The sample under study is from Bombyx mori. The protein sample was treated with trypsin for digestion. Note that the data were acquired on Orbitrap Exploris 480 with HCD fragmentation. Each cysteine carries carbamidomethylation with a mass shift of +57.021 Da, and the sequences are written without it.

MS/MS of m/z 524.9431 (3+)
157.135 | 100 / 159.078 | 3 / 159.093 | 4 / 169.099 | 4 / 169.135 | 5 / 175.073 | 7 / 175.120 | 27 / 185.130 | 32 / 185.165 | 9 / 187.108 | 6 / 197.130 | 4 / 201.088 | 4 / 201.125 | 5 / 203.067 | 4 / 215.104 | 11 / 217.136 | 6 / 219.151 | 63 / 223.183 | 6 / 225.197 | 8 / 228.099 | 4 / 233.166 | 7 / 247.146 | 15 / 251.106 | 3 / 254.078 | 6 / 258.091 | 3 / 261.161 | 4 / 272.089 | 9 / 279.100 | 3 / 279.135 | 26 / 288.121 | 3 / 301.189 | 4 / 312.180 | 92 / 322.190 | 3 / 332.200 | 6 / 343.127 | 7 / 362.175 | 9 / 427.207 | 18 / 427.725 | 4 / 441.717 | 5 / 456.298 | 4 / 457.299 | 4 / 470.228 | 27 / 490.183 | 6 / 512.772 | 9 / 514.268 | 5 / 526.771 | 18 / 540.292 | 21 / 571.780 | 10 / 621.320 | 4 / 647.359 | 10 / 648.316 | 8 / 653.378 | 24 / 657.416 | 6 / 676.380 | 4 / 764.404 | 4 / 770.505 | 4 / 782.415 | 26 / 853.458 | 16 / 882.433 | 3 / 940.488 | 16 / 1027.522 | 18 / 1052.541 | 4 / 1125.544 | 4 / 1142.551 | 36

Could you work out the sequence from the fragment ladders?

The 3+ precursor at m/z 524.9431 corresponds to a neutral mass of 1571.807 Da.

The y series goes from the C-terminus, and its starting value is water plus a proton (19.018):
y1 175.120: +156.102 = R
y2 312.180: +137.060 = H
y3 427.207: +115.027 = D
y4 540.292: +113.085 = L/I
y5 653.378: +113.086 = L/I
y6 782.415: +129.037 = E
y7 853.458: +71.043 = A
y8 940.488: +87.030 = S
y9 1027.522: +87.034 = S
y10 1142.551: +115.029 = D
Last y ion to MH+: 430.26 = residues left unassigned

b-ion series, N-terminus onward, starting at 1.007 (a proton):
b2 185.130: +184.123 = a mass that would fit A + L/I
b3 332.200: +147.070 = F

b 332.200 plus y 1142.551 differs from the neutral mass plus two protons by 99.07 = V

Combined: <gap 184.123>FVDSSAELLDHR. These steps give only the mass of each gap. L = Leu or Ile.

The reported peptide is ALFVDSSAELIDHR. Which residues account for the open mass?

184.123 = AL (calculated 184.121)
The whole peptide comes to 1571.794 Da, against 1571.807 measured.

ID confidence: very strong
Annotated peaks: 175.12 y1 +R, 312.18 y2 +H, 427.21 y3 +D, 540.29 y4 +I, 653.38 y5 +L, 782.42 y6 +E, 853.46 y7 +A, 940.49 y8 +S, 1027.52 y9 +S, 514.27 y9++, 1142.55 y10 +D, 571.78 y10++, 621.32 y11++ +V, 185.13 b2 +AL, 332.20 b3 +F, 764.40 y6-H2O, 157.14 a2, 159.08 internal SA, 175.07 internal SS, 187.11 internal VD-CO, 201.09 internal AE, 203.07 internal DS, 215.10 internal VD, 219.15 internal FV-CO, 233.17 internal LF-CO, 247.15 internal FV, 261.16 internal LF, 288.12 internal SAE, 362.18 internal FVD